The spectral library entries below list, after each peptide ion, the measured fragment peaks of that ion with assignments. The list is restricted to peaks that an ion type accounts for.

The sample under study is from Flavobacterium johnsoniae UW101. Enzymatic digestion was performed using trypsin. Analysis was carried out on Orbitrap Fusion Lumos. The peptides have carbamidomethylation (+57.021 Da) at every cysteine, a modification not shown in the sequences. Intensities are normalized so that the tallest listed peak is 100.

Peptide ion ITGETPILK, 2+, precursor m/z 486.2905
129.101 14 y1-18
130.085 8 y1-17
131.081 4 TG-28 internal
147.112 17 y1
159.076 10 TG internal
171.112 4 TP-28 internal
183.148 15 PI-28 internal
187.070 4 GE internal
187.143 69 a2
197.127 4 b2-18
199.107 6 TP internal
211.143 18 PI internal
215.138 31 b2
231.096 5 ET internal
242.186 5 y2-18
254.148 5 b3-18
260.196 29 y2
270.107 5 TGE-18 internal
288.118 13 TGE internal
312.191 6 TPI internal
324.227 13 PIL internal
385.170 6 GETP internal
389.164 9 TGET internal
401.202 3 b4
425.272 6 TPIL internal
470.331 71 y4
553.369 4 y5-18
571.377 29 y5
581.291 8 b6-18
599.299 7 b6
694.372 6 b7-18
700.418 8 y6
712.383 7 b7
739.431 6 y7-18
757.440 100 y7
840.476 11 y8-18
858.487 97 y8
ID confidence: very strong, 99%

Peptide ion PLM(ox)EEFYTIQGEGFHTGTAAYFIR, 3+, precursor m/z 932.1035
175.118 22 y1
183.148 75 a2
211.143 43 b2
247.106 8 YT-18 internal
259.091 13 EE internal
261.124 8 LM(ox) internal
265.117 10 YT internal
277.084 19 M(ox)E internal
277.118 7 EF internal
288.202 8 y2
294.180 9 b3-64
358.178 32 b3
394.175 12 FYT-18 internal
406.126 25 M(ox)EE internal
406.155 9 EEF internal
412.184 9 FYT internal
435.269 11 y3
487.221 13 b4
552.262 9 b5-64
559.788 21 y10-18^2
568.791 9 y10^2
588.269 7 a5
616.263 18 b5
669.369 13 y5
740.403 15 y6
763.328 10 b6
763.867 12 y14^2
818.891 10 y15-18^2
819.388 22 y15-17^2
827.899 10 y15^2
841.449 14 y7
884.432 7 y16^2
898.473 81 y8
934.962 8 y17^2
935.461 11 y17^2 isotope
999.521 100 y9
1009.418 8 b8-18
1118.573 7 y10-18
1119.558 10 y10-17
1136.576 62 y10
1283.645 9 y11
1340.667 45 y12
1469.702 13 y13
1508.720 7 y14-18
1526.727 54 y14
1637.765 21 y15-17
1654.780 28 y15
1767.878 8 y16
1768.871 11 y16 isotope
ID confidence: very strong, 99%